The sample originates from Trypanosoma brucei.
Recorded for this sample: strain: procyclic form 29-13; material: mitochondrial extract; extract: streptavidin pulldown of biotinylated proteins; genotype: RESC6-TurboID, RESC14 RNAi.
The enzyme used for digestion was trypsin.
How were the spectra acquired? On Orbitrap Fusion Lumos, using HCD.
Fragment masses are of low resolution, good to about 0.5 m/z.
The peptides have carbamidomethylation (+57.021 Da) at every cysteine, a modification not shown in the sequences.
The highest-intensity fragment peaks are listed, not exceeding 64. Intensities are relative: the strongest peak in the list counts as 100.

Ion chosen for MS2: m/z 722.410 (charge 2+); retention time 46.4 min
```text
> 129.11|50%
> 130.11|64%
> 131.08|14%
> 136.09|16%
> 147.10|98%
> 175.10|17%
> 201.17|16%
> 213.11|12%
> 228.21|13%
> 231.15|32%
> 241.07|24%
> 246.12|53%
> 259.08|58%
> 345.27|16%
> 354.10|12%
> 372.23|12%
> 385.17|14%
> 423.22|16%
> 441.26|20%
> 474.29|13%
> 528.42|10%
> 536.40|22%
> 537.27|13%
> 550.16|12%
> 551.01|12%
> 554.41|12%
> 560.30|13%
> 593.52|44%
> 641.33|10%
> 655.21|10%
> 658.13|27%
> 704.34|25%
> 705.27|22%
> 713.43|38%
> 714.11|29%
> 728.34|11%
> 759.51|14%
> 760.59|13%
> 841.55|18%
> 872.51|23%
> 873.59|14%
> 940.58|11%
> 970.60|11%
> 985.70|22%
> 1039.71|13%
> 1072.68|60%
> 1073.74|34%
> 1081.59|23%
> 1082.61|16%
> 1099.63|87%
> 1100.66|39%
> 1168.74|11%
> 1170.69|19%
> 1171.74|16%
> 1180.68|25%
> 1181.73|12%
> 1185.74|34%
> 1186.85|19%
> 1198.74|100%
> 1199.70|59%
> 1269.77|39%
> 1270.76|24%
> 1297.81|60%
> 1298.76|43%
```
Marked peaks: 129.11 = y1-H2O, 130.11 = y1-NH3, 147.10 = y1, 228.21 = y2-H2O, 231.15 = a2, 241.07 = b2-H2O, 246.12 = y2, 259.08 = b2, 345.27 = y3, 354.10 = b3-H2O, 372.23 = b3, 441.26 = b4-H2O, 474.29 = y4, 593.52 = y10(2+), 658.13 = y11(2+), 713.43 = parent-H2O(2+), 759.51 = y6, 841.55 = b7, 872.51 = y7, 873.59 = y7 13C, 970.60 = b8, 985.70 = y8, 1072.68 = y9, 1073.74 = y9 13C, 1081.59 = b9-H2O, 1082.61 = b9-H2O 13C, 1099.63 = b9, 1100.66 = b9 13C, 1168.74 = y10-NH3, 1170.69 = a10, 1180.68 = b10-H2O, 1181.73 = b10-H2O 13C, 1185.74 = y10, 1186.85 = y10 13C, 1198.74 = b10, 1199.70 = b10 13C, 1297.81 = b11, 1298.76 = b11 13C
Proposed peptide: EELSLIREEVVK [almost certain]
Modifications: none
Elemental formula: C63H110N16O22
Theoretical neutral mass: 1442.7981 Da
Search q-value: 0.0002
Species: Trypanosoma brucei
Neutral mass: 1442.805 Da
Order taken from the database: none